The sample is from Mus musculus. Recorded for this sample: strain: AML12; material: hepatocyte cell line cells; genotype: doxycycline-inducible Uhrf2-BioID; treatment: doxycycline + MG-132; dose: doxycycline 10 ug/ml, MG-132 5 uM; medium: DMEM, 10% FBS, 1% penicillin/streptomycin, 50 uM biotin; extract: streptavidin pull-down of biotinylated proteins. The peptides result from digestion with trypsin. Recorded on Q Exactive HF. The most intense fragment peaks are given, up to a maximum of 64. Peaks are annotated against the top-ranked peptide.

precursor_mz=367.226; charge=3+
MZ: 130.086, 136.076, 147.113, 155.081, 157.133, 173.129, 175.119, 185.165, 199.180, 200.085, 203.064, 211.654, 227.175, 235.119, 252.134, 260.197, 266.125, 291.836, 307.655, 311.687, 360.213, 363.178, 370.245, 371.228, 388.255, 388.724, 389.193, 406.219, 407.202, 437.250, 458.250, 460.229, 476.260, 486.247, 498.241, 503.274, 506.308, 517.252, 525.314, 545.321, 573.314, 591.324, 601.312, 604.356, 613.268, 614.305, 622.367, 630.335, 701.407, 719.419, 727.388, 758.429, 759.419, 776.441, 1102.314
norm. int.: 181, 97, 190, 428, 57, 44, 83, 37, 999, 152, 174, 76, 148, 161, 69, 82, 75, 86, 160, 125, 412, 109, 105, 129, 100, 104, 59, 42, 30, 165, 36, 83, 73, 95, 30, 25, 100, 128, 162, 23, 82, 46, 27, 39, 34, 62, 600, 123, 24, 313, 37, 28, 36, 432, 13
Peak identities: 147.113 -> y1 +K; 260.197 -> y2 +L; 388.255 -> y3 +Q; 525.314 -> y4 +H; 622.367 -> y5 +P; 311.687 -> y5++; 719.419 -> y6 +P; 360.213 -> y6++; 776.441 -> y7 +G; 388.724 -> y7++; 437.250 -> y8++ +P; 291.836 -> y8+++; 227.175 -> b2 +LL; 130.086 -> y1-NH3; 370.245 -> y3-H2O; 371.228 -> y3-NH3; 759.419 -> y7-NH3; 199.180 -> a2; 155.081 -> int. PG; 235.119 -> int. PH; 252.134 -> int. PGP; 266.125 -> int. HQ; 363.178 -> int. PHQ; 389.193 -> int. GPPH; 460.229 -> int. PPHQ; 476.260 -> int. PHQL; 486.247 -> int. PGPPH; 573.314 -> int. PPHQL; 614.305 -> int. PGPPHQ
Possible identities: {"LLPGPPHQLK": "99%"}
Modified residues: none | Calculated monoisotopic mass: 1098.6550 Da | Intensity explained: 77% | Cleavages seen: 8 of 9 | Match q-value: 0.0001 | Measured neutral mass: 1098.656 Da | Order not fixed by the main ion series: none